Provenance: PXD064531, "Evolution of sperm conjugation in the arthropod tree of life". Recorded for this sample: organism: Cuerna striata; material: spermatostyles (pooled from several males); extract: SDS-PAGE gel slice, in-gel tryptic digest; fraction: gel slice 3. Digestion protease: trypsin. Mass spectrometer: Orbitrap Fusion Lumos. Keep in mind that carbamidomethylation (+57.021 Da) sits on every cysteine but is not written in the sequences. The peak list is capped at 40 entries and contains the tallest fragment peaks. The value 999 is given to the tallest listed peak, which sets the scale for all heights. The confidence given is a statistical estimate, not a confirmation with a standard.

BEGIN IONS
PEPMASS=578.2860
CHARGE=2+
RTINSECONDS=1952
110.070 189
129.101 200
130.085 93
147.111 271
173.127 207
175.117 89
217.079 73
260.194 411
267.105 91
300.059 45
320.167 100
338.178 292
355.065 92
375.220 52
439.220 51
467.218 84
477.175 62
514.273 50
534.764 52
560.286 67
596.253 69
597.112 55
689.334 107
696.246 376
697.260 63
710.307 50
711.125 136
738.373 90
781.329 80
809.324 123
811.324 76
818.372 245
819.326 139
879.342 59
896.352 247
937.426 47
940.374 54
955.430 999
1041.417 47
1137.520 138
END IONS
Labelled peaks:
- 147.111: y1 +K
- 260.194: y2 +L
- 375.220: y3 +D
- 689.334: y6 +ENA
- 818.372: y7 +E
- 955.430: y8 +H
- 534.764: y9++ +L
- 338.178: b3 +SLH
- 467.218: b4 +E
- 596.253: b5 +E
- 710.307: b6 +N
- 781.329: b7 +A
- 129.101: y1-H2O
- 130.085: y1-NH3
- 937.426: y8-H2O
- 320.167: b3-H2O
- 879.342: b8-NH3
- 173.127: a2
- 267.105: internal HE
- 110.070: imm H
ID: SLHEENADLK
Confidence: very high, 99%
Theoretical neutral mass: 1154.5568 Da
Precursor error: +0.6 ppm
Intensity explained: 64%
Bond coverage: 9 of 9
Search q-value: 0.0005
Source protein: Cilia- and flagella-associated protein 157 (g.14598, A0A1B6G5B9)
Location: 235-244
Neutral mass: 1154.557 Da